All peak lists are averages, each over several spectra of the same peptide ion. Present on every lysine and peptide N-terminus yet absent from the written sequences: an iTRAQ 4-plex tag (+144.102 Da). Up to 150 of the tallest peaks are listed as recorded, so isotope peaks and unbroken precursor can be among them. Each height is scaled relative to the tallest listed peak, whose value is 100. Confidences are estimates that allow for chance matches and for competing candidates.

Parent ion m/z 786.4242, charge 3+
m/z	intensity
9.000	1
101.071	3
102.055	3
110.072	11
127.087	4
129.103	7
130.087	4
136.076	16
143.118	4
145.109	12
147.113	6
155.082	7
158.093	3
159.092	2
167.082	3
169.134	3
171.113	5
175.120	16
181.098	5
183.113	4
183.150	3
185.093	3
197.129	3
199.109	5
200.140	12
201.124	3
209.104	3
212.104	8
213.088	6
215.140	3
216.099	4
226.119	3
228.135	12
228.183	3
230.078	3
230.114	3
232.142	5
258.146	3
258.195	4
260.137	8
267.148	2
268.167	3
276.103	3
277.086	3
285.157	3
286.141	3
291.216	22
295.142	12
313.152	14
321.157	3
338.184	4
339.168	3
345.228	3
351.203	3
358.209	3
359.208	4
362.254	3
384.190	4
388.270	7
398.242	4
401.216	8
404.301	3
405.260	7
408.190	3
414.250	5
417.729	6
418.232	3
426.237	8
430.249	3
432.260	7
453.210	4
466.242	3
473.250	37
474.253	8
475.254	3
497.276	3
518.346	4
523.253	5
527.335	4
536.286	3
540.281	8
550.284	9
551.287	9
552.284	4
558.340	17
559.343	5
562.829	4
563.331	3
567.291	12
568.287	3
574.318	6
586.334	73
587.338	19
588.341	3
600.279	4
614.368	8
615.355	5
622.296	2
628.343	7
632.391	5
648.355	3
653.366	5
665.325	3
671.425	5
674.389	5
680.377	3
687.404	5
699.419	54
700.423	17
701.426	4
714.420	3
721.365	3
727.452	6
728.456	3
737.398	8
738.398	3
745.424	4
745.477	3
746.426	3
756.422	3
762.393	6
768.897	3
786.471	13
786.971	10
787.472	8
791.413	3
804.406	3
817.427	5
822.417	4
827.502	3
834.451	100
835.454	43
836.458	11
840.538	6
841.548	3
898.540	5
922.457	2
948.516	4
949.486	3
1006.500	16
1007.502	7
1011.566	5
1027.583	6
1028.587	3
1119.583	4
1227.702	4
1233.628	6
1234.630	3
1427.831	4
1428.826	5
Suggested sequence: DVNLLPTNINIGDPGITQYR 0.99
Mods: only the fixed ones
Monoisotopic mass: 2356.2509 Da
Intensity explained: 65%
Peak annotations: 175.120 [y(1)], 338.184 [y(2)], 466.242 [y(3)], 567.291 [y(4)], 680.377 [y(5)], 737.398 [y(6)], 834.451 [y(7)], 417.729 [y(7)^2], 949.486 [y(8)], 1006.500 [y(9)], 1119.583 [y(10)], 1233.628 [y(11)], 260.137 [b(1)], 359.208 [b(2)], 473.250 [b(3)], 586.334 [b(4)], 699.419 [b(5)], 1011.566 [b(8)], 158.093 [y(1)-NH3], 321.157 [y(2)-NH3], 817.427 [y(7)-NH3], 232.142 [a(1)], 558.340 [a(4)], 671.425 [a(5)], 127.087 [internal PG-CO], 143.118 [internal IG-CO], 155.082 [internal PG], 171.113 [internal IG], 181.098 [internal PT-H2O], 185.093 [internal DP-CO], 197.129 [internal IT-H2O], 199.109 [internal PT], 200.140 [internal NL-CO], 212.104 [internal TQ-H2O], 213.088 [internal DP], 215.140 [internal IT], 216.099 [internal TN], 228.135 [internal NL], 230.114 [internal TQ], 268.167 [internal PGI], 285.157 [internal NIG], 286.141 [internal IGD], 295.142 [internal PTN-H2O], 313.152 [internal PTN], 398.242 [internal INIG], 426.237 [internal LPTN], 497.276 [internal PGITQ], 540.281 [internal PTNIN], 653.366 [internal PTNINI], 101.071 [Q immonium], 136.076 [Y immonium], 145.109 [tag ion], 418.232 [y(7)^2+i], 474.253 [b(3)+i], 475.254 [b(3)+2i], 559.343 [a(4)+i], 568.287 [y(4)+i], 587.338 [b(4)+i], 588.341 [b(4)+2i], 700.423 [b(5)+i], 701.426 [b(5)+2i], 738.398 [y(6)+i], 835.454 [y(7)+i], 836.458 [y(7)+2i], 1007.502 [y(9)+i], 1234.630 [y(11)+i]

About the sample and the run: Taxon: Plasmodium falciparum. Fragment ions were generated by HCD.